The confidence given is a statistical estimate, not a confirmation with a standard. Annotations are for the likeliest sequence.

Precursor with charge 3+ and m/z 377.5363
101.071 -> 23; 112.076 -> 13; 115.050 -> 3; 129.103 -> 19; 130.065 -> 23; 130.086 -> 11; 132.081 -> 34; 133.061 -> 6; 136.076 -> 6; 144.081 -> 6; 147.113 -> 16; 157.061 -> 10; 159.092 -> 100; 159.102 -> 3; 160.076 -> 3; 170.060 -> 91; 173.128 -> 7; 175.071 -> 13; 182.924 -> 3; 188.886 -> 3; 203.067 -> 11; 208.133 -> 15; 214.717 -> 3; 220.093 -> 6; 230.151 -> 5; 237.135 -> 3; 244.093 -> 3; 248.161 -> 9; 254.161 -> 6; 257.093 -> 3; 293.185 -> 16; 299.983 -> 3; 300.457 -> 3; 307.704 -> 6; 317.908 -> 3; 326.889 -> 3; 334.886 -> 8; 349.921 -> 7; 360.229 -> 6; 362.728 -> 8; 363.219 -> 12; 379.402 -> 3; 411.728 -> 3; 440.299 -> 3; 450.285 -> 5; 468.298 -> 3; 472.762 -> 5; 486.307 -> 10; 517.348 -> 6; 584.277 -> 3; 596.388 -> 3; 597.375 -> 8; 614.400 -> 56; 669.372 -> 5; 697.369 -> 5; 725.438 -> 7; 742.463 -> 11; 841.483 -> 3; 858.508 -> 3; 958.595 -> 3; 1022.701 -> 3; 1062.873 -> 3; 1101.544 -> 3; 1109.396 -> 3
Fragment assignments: imm Q = 101.071; y1-H2O = 129.103; y1-NH3 = 130.086; y1 = 147.113; imm W = 159.092; y2-H2O = 230.151; y2 = 248.161; y5(2+) = 307.704; y6-H2O(2+) = 362.728; y6-NH3(2+) = 363.219; y8(2+) = 472.762; y4 = 517.348; y5-H2O = 596.388; y5-NH3 = 597.375; y5 = 614.400; y6-NH3 = 725.438; y6 = 742.463
Candidate: WSDQPRITK, probability 99%
Chemical formula: C50H79N15O15
Theoretical neutral mass: 1129.5880 Da
Matched intensity: 44%
Bond coverage: 6 of 8
Protein: Lysine-specific demethylase 9 (RSBN1, Q5VWQ0)
Location: 609-617
Precursor neutral mass: 1129.587 Da

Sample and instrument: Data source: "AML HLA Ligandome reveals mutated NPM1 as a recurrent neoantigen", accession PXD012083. Origin (species): Homo sapiens. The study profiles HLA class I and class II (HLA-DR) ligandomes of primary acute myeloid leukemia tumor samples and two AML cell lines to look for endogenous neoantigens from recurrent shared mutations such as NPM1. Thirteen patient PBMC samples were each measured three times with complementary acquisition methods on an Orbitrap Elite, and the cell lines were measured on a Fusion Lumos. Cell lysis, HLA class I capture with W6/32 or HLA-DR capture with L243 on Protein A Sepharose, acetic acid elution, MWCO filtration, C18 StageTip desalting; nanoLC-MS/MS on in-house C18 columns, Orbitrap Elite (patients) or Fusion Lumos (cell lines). Sample details: material: peripheral blood mononuclear cells; clinical group: acute myeloid leukemia; extract: HLA-bound peptides (immunoprecipitation). Which protease was used? None; the peptides were measured undigested. Method used for fragmentation: HCD.